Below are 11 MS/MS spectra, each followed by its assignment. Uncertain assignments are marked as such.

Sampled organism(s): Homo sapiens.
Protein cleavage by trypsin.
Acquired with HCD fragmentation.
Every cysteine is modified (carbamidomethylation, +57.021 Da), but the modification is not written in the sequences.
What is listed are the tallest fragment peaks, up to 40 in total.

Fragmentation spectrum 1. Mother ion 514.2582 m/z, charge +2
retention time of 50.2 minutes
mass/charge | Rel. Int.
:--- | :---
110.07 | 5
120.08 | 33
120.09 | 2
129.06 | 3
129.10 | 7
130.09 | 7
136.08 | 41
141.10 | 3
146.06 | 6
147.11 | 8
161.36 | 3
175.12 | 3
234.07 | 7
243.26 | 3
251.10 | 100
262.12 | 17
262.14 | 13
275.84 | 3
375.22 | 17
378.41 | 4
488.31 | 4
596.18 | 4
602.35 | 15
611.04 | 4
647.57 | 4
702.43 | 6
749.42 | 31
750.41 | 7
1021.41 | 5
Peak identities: y1 = 147.11; y2 = 262.14; y4 = 488.31; y5 = 602.35; y6 = 749.42; y1-18 = 129.10; y1-17 = 130.09; a2 = 251.10; int FN = 262.12; F immonium = 120.08; Y immonium = 136.08
Candidate peptides:
1. N[+0.9840]YFNILDK - 99%
Protein: F-box only protein 25 (FBXO25, Q8TCJ0) | Protein's organism: Homo sapiens | Order not shown by the fragments: N1-Y2

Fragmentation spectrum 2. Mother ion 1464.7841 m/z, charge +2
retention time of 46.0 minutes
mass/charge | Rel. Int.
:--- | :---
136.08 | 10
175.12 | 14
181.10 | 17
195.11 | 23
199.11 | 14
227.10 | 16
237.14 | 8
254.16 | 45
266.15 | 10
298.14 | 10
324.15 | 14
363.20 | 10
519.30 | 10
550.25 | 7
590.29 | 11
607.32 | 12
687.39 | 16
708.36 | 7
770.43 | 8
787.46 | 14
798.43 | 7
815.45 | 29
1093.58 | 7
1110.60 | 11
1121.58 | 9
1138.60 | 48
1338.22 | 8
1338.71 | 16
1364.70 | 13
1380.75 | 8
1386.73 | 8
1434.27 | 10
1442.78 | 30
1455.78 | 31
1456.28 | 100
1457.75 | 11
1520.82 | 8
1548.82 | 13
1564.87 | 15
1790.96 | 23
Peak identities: y1 = 175.12; y5 = 607.32; y6 = 708.36; y12 = 1380.75; y14 = 1564.87; y16 = 1790.96; y25(2+) = 1338.22; y26(2+) = 1386.73; b2 = 254.16; b5 = 519.30; b7 = 687.39; b8 = 815.45; b11 = 1138.60; b13 = 1364.70; b15 = 1548.82; y5-17 = 590.29; b2-17 = 237.14; b8-17 = 798.43; a8 = 787.46; a11 = 1110.60; a15 = 1520.82; precursor-18(2+) = 1455.78; precursor-17(2+) = 1456.28; int PT-18 = 181.10; int PP = 195.11; int PT = 199.11; int PE = 227.10; int PPA = 266.15; int PEA = 298.14; int PPE = 324.15; int PPPA = 363.20; int PPEPE = 550.25; Y immonium = 136.08; y25(2+)+i = 1338.71
Candidate peptides:
1. RPPPAPAQPPEPEALPTIYVVTPTYAR - 90%
Protein: Galactosylgalactosylxylosylprotein 3-beta-glucuronosyltransferase 3 (B3GAT3, O94766) | Protein's organism: Homo sapiens | Order not shown by the fragments: P3-A5, P6-A7, P9-E11, P12-E13, A14-L15, P16-V21, P23-A26

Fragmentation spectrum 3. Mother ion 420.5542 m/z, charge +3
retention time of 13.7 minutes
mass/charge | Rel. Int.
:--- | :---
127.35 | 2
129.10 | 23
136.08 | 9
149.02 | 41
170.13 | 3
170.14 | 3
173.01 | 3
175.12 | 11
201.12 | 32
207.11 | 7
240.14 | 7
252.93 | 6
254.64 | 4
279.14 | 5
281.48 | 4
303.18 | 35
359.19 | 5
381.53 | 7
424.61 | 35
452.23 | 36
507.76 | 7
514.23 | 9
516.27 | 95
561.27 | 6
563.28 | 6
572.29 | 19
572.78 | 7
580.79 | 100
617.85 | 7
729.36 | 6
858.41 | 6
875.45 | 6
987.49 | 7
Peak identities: y1 = 175.12; y2 = 303.18; y4 = 561.27; y5(2+) = 359.19; y6(2+) = 452.23; y7(2+) = 516.27; y8(2+) = 580.79; y7-17(2+) = 507.76; a2 = 201.12
Candidate peptides:
1. VEKWREEQR - 99%
Protein: Probable ATP-dependent RNA helicase DDX46 (DDX46, Q7L014) | Protein's organism: Homo sapiens | Order not shown by the fragments: none

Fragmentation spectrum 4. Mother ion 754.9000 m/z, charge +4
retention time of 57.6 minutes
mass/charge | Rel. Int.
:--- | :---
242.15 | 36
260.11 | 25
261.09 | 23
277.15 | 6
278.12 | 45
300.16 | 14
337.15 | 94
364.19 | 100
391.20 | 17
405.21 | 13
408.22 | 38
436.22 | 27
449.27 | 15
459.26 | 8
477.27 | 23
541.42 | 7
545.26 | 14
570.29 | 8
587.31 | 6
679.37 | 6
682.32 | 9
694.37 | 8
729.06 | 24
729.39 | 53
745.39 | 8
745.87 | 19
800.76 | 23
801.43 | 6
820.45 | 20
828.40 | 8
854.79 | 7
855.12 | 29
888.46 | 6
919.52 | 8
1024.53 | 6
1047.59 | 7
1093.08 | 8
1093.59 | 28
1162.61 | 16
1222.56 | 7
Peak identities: y7 = 820.45; y8 = 919.52; y9 = 1047.59; y10 = 1162.61; y19(2+) = 1093.59; y19(3+) = 729.39; y21(3+) = 800.76; y22(3+) = 855.12; b3-18 = 337.15; b4-18 = 436.22; int VYT = 364.19; int QVY = 391.20; int VYTL = 477.27; int PPSRDE = 682.32
Candidate peptides:
1. EPQVYTLPPSRDELTKN[+0.9840]QVSLTCLVK - 55%
2. EPQVYTLPPSRDELTKNQVSLTCLVK selected as M+1 - 30%
3. EPQVYTLPPSRDELTKNQ[+0.9840]VSLTCLVK - 5%

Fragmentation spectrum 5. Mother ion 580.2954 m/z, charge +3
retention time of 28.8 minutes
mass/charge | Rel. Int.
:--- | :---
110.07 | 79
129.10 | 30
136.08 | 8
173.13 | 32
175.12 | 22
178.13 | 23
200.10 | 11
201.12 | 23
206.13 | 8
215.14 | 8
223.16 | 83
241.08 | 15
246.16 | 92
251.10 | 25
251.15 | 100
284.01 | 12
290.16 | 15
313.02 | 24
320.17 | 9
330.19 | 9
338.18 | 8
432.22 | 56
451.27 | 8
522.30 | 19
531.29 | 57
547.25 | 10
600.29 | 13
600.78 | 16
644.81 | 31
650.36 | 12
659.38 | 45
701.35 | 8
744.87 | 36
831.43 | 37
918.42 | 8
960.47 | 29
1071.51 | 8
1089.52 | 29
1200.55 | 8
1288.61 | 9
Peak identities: y1 = 175.12; y2 = 246.16; y4 = 432.22; y5 = 531.29; y6 = 659.38; y6(2+) = 330.19; y8 = 831.43; y9 = 960.47; y10 = 1089.52; y12 = 1288.61; y12(2+) = 644.81; y13(2+) = 701.35; y14(2+) = 744.87; b2 = 251.15; b3 = 338.18; b4 = 451.27; b5 = 522.30; b6 = 650.36; y10-18 = 1071.51; y11-17 = 1200.55; y11-18(2+) = 600.29; y11-17(2+) = 600.78; b3-18 = 320.17; a2 = 223.16; int LS-28 = 173.13; int AQ = 200.10; int LS = 201.12; H immonium = 110.07
Candidate peptides:
1. HLSIAQEQ[+0.9840]GDKVGEAR - 99%
Protein: G-protein-signaling modulator 1 (GPSM1, Q86YR5) | Protein's organism: Homo sapiens | Order not shown by the fragments: H1-L2, G9-D10, G13-E14

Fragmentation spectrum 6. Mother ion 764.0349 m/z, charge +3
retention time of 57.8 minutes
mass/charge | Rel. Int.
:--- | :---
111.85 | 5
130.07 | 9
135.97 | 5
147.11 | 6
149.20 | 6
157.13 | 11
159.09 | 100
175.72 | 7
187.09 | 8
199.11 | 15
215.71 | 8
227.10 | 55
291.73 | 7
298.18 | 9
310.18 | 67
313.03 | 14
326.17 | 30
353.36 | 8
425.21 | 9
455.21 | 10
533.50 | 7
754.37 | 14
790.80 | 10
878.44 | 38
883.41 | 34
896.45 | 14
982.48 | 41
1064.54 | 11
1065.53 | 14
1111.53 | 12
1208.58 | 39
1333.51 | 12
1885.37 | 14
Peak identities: y1 = 147.11; y2 = 310.18; y3 = 425.21; y6 = 754.37; y7 = 883.41; y8 = 982.48; y9 = 1111.53; y10 = 1208.58; b9 = 896.45; b9-18 = 878.44; b10-18 = 1064.54; a2 = 157.13; int TP = 199.11; int PE = 227.10; int PEV = 326.17; W immonium = 159.09; b10-18+i = 1065.53
Candidate peptides:
1. ALGTPNNEVWPEVESLQ[+0.9840]DYK - 90%
Protein: Cyclin-dependent kinase 1 (CDK1, P06493) | Protein's organism: Homo sapiens | Order not shown by the fragments: A1-V9, S15-Q17

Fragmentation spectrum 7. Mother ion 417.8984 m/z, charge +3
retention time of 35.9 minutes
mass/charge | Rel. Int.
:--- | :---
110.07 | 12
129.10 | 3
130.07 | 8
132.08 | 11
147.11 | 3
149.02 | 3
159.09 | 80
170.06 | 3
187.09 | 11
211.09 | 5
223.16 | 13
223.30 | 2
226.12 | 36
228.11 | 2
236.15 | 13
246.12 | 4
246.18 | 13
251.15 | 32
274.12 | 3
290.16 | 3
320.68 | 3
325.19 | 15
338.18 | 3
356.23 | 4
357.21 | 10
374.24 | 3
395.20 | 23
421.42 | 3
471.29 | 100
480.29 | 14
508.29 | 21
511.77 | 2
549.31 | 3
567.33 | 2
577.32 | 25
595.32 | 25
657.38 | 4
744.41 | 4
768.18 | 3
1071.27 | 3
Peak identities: y1 = 147.11; y2 = 246.18; y3 = 374.24; y4 = 471.29; y4(2+) = 236.15; y5 = 657.38; y6 = 744.41; b2 = 251.15; b3 = 338.18; b4 = 395.20; b5 = 508.29; b6 = 595.32; y1-18 = 129.10; y3-18 = 356.23; y3-17 = 357.21; y5-17(2+) = 320.68; y10-17(2+) = 549.31; b6-18 = 577.32; a2 = 223.16; a5 = 480.29; a6 = 567.33; int PQ = 226.12; int SW-28 = 246.12; int SW = 274.12; int PQV = 325.19; H immonium = 110.07; W immonium = 159.09
Candidate peptides:
1. HLSGLSWPQVK - 99%
Protein: Terminal nucleotidyltransferase 5B (TENT5B, Q96A09) | Protein's organism: Homo sapiens | Order not shown by the fragments: H1-L2

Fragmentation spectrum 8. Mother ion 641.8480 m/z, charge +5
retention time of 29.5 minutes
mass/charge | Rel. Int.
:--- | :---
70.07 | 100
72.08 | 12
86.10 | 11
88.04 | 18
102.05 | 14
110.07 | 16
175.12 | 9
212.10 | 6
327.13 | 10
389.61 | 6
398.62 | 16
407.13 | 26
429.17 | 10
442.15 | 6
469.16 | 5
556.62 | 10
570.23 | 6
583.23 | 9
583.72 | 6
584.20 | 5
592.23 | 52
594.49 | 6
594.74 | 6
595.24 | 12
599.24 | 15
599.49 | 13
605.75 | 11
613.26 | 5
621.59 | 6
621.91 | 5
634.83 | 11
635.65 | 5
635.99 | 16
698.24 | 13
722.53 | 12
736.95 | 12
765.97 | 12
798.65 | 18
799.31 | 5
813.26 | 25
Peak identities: y1 = 175.12; y5 = 613.26; y7(2+) = 429.17; y10(2+) = 592.23; y20(3+) = 736.95; y21(3+) = 765.97; b4 = 469.16; b5 = 584.20; b6 = 698.24; b7 = 813.26; b7(2+) = 407.13; y10-18(2+) = 583.23; y10-17(2+) = 583.72; y15-17(2+) = 799.31; b7-17(2+) = 398.62; int PN = 212.10; int NDP = 327.13; int DNDP = 442.15; P immonium = 70.07; V immonium = 72.08; D immonium = 88.04; E immonium = 102.05; H immonium = 110.07
Candidate peptides:
1. SDHEDNDPSDVDQHSGSEAPNDDEDEGHR - 90%
Protein: RNA polymerase-associated protein LEO1 (LEO1, Q8WVC0) | Protein's organism: Homo sapiens | Order not shown by the fragments: S1-E4, D10-A19, P20-D22, D23-E24, D25-H28

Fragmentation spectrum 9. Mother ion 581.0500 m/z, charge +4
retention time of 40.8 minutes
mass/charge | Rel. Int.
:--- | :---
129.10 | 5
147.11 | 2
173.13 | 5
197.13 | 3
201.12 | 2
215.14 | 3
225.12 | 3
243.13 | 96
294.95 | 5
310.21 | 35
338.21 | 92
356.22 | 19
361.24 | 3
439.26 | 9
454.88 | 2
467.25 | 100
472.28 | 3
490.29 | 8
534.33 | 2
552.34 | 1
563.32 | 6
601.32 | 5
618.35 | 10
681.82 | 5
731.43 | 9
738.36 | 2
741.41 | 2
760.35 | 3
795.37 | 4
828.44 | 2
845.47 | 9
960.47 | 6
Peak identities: y1 = 147.11; y3 = 361.24; y4 = 490.29; y5 = 618.35; y6 = 731.43; y7 = 845.47; b11(2+) = 681.82; b11(3+) = 454.88; b12(2+) = 738.36; b13(2+) = 795.37; y1-18 = 129.10; y4-18 = 472.28; y5-17 = 601.32; y7-17 = 828.44
Candidate peptides:
1. SKEQMELHHQNLNLQETLK selected as M+1 - 90%
Protein: Oxidized low-density lipoprotein receptor 1 (OLR1, P78380) | Protein's organism: Homo sapiens | Order not shown by the fragments: S1-N11, T17-L18

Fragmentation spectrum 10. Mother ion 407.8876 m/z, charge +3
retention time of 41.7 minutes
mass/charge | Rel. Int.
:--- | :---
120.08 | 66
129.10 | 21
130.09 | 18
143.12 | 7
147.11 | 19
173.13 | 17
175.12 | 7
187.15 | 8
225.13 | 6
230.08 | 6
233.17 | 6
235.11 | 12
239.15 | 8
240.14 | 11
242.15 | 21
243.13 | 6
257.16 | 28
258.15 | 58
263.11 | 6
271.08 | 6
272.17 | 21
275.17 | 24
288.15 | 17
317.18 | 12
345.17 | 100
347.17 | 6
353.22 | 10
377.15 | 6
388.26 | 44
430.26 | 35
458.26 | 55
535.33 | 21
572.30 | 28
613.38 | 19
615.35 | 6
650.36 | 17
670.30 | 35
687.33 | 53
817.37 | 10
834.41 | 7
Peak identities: y1 = 147.11; y2 = 275.17; y3 = 388.26; y4 = 535.33; y5 = 650.36; b2 = 288.15; b3 = 345.17; b4 = 458.26; b5 = 572.30; b6 = 687.33; b7 = 834.41; y1-18 = 129.10; y1-17 = 130.09; y2-18 = 257.16; y2-17 = 258.15; b6-17 = 670.30; b7-17 = 817.37; a3 = 317.18; a4 = 430.26; int ND = 230.08; int DF-28 = 235.11; int IQ = 242.15; int DF = 263.11; int NDF = 377.15; F immonium = 120.08
Candidate peptides:
1. RMGLNDFIQK - 99%
Protein: Serine/threonine-protein kinase Sgk1 (SGK1, O00141) | Protein's organism: Homo sapiens | Order not shown by the fragments: R1-M2

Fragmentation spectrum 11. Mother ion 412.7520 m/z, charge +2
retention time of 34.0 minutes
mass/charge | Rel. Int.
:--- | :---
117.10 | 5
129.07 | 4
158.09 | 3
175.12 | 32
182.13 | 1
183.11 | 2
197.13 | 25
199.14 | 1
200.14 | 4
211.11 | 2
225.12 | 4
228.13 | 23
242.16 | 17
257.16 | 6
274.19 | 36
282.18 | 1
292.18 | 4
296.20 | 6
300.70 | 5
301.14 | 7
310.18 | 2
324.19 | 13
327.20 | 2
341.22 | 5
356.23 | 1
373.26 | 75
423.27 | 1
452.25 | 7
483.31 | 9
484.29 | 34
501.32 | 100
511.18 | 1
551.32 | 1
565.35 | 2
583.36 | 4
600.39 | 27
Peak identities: y1 = 175.12; y2 = 274.19; y3 = 373.26; y4 = 501.32; y5 = 600.39; y5(2+) = 300.70; b2 = 225.12; b3 = 324.19; b4 = 452.25; b5 = 551.32; y1-17 = 158.09; y2-17 = 257.16; y3-17 = 356.23; y4-18 = 483.31; y4-17 = 484.29; y5-17 = 583.36; y5-17(2+) = 292.18; a2 = 197.13; a3 = 296.20; int VV = 199.14; int VQ-28 = 200.14; int VQ = 228.13; int VQV = 327.20; int IVQ = 341.22
Candidate peptides:
1. [-17.0265]-QIVQVVR - 99%
Protein: Terminal nucleotidyltransferase 5B (TENT5B, Q96A09) | Protein's organism: Homo sapiens | Order not shown by the fragments: Q1-I2